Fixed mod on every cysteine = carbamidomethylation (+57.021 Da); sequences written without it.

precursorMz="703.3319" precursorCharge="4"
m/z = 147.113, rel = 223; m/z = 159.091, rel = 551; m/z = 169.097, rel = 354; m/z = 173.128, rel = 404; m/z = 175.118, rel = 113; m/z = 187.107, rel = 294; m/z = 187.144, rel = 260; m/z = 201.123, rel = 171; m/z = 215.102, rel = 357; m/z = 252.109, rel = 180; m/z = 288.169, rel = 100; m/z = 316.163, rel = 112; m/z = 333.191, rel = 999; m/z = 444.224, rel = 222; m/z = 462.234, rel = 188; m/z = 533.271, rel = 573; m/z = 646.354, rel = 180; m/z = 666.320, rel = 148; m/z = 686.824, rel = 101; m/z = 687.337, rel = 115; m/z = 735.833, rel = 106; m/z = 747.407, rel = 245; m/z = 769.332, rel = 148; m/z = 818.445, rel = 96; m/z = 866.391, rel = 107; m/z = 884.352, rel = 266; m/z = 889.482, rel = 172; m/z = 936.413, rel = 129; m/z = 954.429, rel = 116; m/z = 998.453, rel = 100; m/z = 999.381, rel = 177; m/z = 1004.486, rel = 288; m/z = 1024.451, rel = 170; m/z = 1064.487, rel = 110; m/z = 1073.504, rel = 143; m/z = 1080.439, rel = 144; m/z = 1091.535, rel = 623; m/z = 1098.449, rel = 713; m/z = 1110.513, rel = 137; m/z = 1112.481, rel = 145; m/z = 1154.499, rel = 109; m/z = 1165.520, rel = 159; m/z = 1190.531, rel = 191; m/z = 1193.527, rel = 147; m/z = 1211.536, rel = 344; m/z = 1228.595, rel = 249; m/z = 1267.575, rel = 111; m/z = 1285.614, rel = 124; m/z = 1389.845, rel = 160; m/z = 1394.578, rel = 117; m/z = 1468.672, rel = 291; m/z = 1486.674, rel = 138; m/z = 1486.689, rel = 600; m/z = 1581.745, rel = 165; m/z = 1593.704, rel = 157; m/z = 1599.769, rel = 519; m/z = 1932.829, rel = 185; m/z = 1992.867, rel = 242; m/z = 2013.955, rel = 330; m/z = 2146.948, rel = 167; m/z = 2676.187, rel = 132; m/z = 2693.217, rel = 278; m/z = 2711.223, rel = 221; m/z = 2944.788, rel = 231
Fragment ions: 147.113 (y1), 333.191 (y2), 462.234 (y3), 533.271 (y4), 646.354 (y5), 747.407 (y6), 818.445 (y7), 889.482 (y8), 1091.535 (y10), 1228.595 (y11), 1285.614 (y12), 686.824 (y13²⁺), 1486.689 (y14), 1599.769 (y15), 2013.955 (y19), 2711.223 (y25), 215.102 (b2), 666.320 (b6), 1098.449 (b10), 1211.536 (b11), 1992.867 (b19), 316.163 (y2-NH3), 444.224 (y3-H2O), 1468.672 (y14-H2O), 1064.487 (y20-NH3²⁺), 2693.217 (y25-H2O), 1080.439 (b10-H2O), 1193.527 (b11-H2O), 2146.948 (b21-H2O), 187.107 (a2), 173.128 (int. TV-CO), 201.123 (int. TV), 252.109 (int. NH), 159.091 (immonium W)
Putative peptide: VDTVNHMADDLINSGHSDAATIAEWK
Confidence in the match: 0.99
Competing matches: n/a
Monoisotopic mass: 2809.2977 Da | Explained intensity: 68% | Backbone bonds with an ion: 19 of 25 | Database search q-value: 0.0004 | Order not shown by the fragments: T3-H6, A8-D10, S17-D18

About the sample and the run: Origin (species): Cricetulus griseus. The sample: strain: CHO cells; material: cells; extract: membrane fraction. Proteolysis: trypsin. MS used: Q Exactive HF. The software merged each recognised isotope cluster into one peak at charge 1.